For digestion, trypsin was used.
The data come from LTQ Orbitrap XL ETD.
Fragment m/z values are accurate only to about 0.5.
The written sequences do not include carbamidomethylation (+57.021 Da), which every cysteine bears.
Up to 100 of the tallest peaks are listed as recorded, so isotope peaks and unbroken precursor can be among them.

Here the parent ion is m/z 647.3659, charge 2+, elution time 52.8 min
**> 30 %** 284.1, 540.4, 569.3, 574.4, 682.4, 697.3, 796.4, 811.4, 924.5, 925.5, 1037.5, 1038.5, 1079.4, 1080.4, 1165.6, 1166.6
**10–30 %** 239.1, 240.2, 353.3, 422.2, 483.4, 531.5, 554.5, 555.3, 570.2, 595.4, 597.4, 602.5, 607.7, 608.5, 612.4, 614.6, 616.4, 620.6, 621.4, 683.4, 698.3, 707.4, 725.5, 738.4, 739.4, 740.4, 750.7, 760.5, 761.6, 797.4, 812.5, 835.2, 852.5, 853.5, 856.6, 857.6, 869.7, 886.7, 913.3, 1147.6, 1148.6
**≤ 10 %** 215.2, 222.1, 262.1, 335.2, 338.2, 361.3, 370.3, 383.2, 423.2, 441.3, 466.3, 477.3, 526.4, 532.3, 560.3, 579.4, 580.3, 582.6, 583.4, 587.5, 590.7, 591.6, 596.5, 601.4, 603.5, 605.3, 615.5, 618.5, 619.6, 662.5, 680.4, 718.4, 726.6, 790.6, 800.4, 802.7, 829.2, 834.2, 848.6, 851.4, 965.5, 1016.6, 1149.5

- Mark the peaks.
  y3 (335.2) | y4 (422.2) | y5 (569.3) | y6 (682.4) | y7 (811.4) | y8 (924.5) | y9 (1037.5) | y10 (1165.6) | b3 (370.3) | b4 (483.4) | b5 (612.4) | b6 (725.5) | b9 (1016.6) | b10 (1147.6) | y10-NH3 (1148.6) | b2-H2O (239.1) | b2-NH3 (240.2) | b3-NH3 (353.3) | b4-NH3 (466.3) | b5-NH3 (595.4) | b6-H2O (707.4) | b10²⁺ or y10-H2O²⁺ (574.4) | y5+i (570.2) | y6+i (683.4) | y7+i (812.5) | y8+i (925.5) | y9+i (1038.5) | y10-NH3+i (1149.5) | y10+i (1166.6)

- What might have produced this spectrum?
  1. KQILELFSGMK (0.99)